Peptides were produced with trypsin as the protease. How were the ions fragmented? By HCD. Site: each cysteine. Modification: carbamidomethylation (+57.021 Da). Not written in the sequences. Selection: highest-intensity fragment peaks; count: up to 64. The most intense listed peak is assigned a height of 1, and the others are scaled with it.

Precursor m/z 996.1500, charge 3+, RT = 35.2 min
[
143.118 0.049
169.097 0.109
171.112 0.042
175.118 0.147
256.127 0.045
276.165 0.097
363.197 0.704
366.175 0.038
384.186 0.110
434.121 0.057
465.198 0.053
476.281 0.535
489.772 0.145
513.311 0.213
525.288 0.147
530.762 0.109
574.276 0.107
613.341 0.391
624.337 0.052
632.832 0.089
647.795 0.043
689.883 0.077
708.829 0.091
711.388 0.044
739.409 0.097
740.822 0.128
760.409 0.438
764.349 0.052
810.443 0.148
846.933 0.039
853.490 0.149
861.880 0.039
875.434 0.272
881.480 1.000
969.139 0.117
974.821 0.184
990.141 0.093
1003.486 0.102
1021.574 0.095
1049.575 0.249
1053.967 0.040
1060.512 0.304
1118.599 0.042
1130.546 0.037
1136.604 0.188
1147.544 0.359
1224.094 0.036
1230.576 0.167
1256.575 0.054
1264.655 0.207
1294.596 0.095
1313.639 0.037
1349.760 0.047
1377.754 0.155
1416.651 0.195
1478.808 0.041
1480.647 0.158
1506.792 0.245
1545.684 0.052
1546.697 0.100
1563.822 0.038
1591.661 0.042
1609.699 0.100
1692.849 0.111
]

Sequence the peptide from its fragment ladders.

A neutral mass of 2985.428 Da follows from the precursor at m/z 996.1500 with charge 3+.

y-ion ladder, read starting at the C-terminus, from H2O plus a proton (19.018):
y1 175.118: +156.100 = R
y2 276.165: +101.047 = T
y3 363.197: +87.032 = S
y4 476.281: +113.084 = L/I
y5 613.341: +137.060 = H
y6 760.409: +147.068 = F
y7 875.434: +115.025 = D
y8 1003.486: +128.052 = Q
y9 1060.512: +57.026 = G
y10 1147.544: +87.032 = S
y11 1294.596: +147.052 = M(+15.99)
y13 1480.647: +186.051 = a gap, perhaps A + D, or E + G
y14 1609.699: +129.052 = E
Last y ion to MH+: 1376.74 = a gap of unknown composition

From the N-terminus, the b series, with one proton (1.007) as its origin:
b2 171.112: +170.105 = a gap, perhaps A + V, or G + L/I
b? 513.311: +342.199 = a gap, perhaps R + W
b? 739.409: +226.098 = a gap, perhaps E + P
b? 810.443: +71.034 = A
b? 881.480: +71.037 = A
b? 1049.575: +168.095 = a gap, perhaps A + P
b? 1136.604: +87.029 = S
b? 1264.655: +128.051 = Q
b? 1377.754: +113.099 = L/I
b? 1506.792: +129.038 = E
b? 1563.822: +57.030 = G
b? 1692.849: +129.027 = E

Putting the steps together: [170.105 Da][342.199 Da][226.098 Da]AA[168.095 Da]SQLEGEM(ox)SGQDFHLSTR. This is not a full sequence. L is written for L/I.

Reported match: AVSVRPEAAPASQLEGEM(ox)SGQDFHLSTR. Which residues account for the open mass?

170.105 = AV (calculated 170.106)
342.199 = SVR (calculated 342.202)
226.098 = PE (calculated 226.095)
168.095 = PA (calculated 168.090)
Calculated mass 2985.425 Da; observed 2985.428 Da.

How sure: almost certain, 99%
Matched peaks: [(175.118, "y1"), (276.165, "y2"), (363.197, "y3"), (476.281, "y4"), (613.341, "y5"), (760.409, "y6"), (875.434, "y7"), (1003.486, "y8"), (1060.512, "y9"), (530.762, "y9^2+"), (1147.544, "y10"), (574.276, "y10^2+"), (1294.596, "y11"), (647.795, "y11^2+"), (1480.647, "y13"), (740.822, "y13^2+"), (1609.699, "y14"), (861.880, "y15^2+"), (171.112, "b2"), (513.311, "b5"), (739.409, "b7"), (810.443, "b8"), (881.480, "b9"), (489.772, "b10^2+"), (1049.575, "b11"), (525.288, "b11^2+"), (1136.604, "b12"), (1264.655, "b13"), (632.832, "b13^2+"), (1377.754, "b14"), (1506.792, "b15"), (1563.822, "b16"), (1692.849, "b17"), (846.933, "b17^2+"), (1230.576, "y11-CH4SO"), (1416.651, "y13-CH4SO"), (708.829, "y13-CH4SO^2+"), (1545.684, "y14-CH4SO"), (1591.661, "y14-H2O"), (1118.599, "b12-H2O"), (143.118, "a2"), (853.490, "a9"), (1021.574, "a11"), (990.141, "precursor-H2O^3+"), (169.097, "internal-AP"), (256.127, "internal-PAS"), (384.186, "internal-PASQ")]